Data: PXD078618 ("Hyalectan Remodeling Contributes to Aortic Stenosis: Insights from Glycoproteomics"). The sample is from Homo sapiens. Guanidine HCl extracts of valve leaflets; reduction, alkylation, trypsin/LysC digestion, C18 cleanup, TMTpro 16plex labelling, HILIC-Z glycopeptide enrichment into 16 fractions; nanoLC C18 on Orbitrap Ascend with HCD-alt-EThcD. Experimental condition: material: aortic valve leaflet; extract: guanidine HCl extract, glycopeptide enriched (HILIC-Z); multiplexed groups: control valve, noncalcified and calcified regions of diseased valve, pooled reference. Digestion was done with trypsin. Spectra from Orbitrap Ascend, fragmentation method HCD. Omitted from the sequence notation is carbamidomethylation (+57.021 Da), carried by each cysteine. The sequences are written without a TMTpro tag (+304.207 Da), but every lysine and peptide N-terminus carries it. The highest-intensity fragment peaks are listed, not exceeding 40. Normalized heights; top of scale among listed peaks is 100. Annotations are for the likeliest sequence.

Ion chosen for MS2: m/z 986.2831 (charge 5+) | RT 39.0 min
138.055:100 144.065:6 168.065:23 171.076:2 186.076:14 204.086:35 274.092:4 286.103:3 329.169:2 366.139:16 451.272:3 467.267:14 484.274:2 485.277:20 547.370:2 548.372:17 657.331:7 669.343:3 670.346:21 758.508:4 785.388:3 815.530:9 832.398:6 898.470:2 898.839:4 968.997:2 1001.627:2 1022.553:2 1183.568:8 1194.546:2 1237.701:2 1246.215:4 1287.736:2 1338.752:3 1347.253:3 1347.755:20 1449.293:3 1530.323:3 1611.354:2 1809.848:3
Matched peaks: 138.055 HexNAc fragment; 144.065 HexNAc fragment; 168.065 HexNAc-2H2O; 186.076 HexNAc-H2O; 204.086 HexNAc; 274.092 NeuAc-H2O; 366.139 HexHexNAc; 451.272 b5-18(2+); 548.372 y2; 758.508 y4; 815.530 y5; 898.839 Y1(3+); 1001.627 y7; 1246.215 Y0(2+); 1347.755 Y1(2+); 1449.293 Y2(2+); 1530.323 Y3(2+); 1611.354 Y4(2+)
Peptide call: LHINHNNLTESVGPLPK carrying about 2434 Da of N-glycan of unsettled composition, taking the precursor as the M+2 isotope peak, very likely
Observed mass: 4926.379 Da